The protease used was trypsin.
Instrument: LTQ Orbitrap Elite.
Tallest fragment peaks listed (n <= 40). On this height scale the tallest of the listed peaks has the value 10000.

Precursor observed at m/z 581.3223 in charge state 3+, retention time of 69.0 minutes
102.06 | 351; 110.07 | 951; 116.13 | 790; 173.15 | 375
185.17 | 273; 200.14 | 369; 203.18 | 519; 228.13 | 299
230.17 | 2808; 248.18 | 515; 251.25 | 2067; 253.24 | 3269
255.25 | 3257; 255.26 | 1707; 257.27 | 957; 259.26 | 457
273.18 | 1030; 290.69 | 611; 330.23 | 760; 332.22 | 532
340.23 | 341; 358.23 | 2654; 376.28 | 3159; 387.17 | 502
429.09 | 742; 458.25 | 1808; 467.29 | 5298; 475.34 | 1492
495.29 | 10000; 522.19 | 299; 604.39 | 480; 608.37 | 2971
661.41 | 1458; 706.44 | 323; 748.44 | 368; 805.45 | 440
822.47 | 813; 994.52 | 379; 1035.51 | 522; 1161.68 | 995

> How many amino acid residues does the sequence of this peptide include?
12 residues long.

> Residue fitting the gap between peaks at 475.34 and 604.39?
Subtraction gives 129.05, which matches the residue mass of glutamate (E) (129.04).

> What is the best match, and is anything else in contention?
[+229.1629]-QHLVDDGSGEVK[+229.1629], secure, 99%

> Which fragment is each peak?
immonium E 102.06
immonium H 110.07
cleaved tag 230.17
a(1) 330.23
b(1) 358.23
y(1) 376.28
a(2) 467.29
y(2) 475.34
b(2) 495.29
y(3) 604.39
b(3) 608.37
y(4) 661.41
y(5) 748.44
y(6) 805.45
b(5) 822.47
b(7) 994.52
y(8) 1035.51

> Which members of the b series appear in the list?
b1, b2, b3, b5 and b7.